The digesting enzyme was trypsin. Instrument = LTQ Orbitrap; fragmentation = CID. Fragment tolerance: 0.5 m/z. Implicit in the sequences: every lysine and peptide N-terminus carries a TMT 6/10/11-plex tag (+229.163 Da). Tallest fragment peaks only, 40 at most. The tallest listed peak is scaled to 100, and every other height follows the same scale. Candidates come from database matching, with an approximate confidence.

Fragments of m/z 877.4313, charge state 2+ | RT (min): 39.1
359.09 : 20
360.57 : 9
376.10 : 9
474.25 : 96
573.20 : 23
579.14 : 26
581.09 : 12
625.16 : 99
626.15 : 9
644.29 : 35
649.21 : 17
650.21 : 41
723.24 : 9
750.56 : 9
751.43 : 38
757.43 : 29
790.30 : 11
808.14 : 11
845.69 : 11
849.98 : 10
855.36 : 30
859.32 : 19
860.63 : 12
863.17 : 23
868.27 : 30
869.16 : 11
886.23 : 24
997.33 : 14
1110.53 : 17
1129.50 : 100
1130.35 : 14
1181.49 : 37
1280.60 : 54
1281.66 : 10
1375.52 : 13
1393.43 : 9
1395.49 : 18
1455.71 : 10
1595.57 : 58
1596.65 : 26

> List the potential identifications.
EDVALEQDTYWR, probability 99%

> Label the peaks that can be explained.
b8 = 1129.50 | y4 = 625.16 | b2 = 474.25 | y10 = 1280.60 | y9 = 1181.49 | b4 = 644.29 | y6 = 868.27 | b5 = 757.43 | b3 = 573.20 | b1 = 359.09 | y11 = 1395.49 | y8 = 1110.53 | y7 = 997.33 | b8 M+1 = 1130.35 | b10-H2O = 1375.52 | y6 M+1 = 869.16 | y10 M+1 = 1281.66 | y5-NH3 = 723.24

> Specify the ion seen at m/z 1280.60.
What appears at m/z 1280.60 is y10, namely the last 10 residues (VALEQDTYWR), charge 1+.